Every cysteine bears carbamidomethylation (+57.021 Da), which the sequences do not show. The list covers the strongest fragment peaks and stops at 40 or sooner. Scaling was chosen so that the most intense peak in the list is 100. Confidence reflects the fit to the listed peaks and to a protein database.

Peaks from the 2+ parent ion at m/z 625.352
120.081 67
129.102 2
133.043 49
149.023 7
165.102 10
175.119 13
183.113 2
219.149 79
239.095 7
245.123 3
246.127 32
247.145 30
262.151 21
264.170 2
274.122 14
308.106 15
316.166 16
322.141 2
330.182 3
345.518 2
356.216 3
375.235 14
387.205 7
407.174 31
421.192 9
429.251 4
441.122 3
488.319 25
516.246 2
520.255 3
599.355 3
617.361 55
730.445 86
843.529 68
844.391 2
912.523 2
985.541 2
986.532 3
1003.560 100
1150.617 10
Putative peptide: VFCLLELLSR, probability 99%
Calculated mass: 1248.6900 Da | Source protein: Gem-associated protein 5 (GEMIN5, Q8TEQ6) | Position in protein: 1120-1129 | Protein's organism: Homo sapiens | Order not fixed by the main ion series: V1-F2
What each peak is:
immonium F	120.081
immonium C(cam)	133.043
y1+	175.119
a2+	219.149
y2-NH3+	245.123
int CL-CO	246.127
b2+	247.145
y2+	262.151
int CL	274.122
int FC	308.106
int LLE	356.216
y3+	375.235
int CLL	387.205
b3+	407.174
int FCL	421.192
y4+	488.319
int CLLE	516.246
b4+	520.255
y5-H2O+	599.355
y5+	617.361
y6+	730.445
y7+	843.529
y8-H2O+	985.541
y8-NH3+	986.532
y8+	1003.560

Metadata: The sample derives from Homo sapiens. Sample conditions: run type: fraction series; strain: MHCC97H; material: cells; health: hepatocellular carcinoma; method: Q Exactive, data-dependent LC-MS/MS; fraction: fraction 23. Tandem mass spectra were obtained by HCD.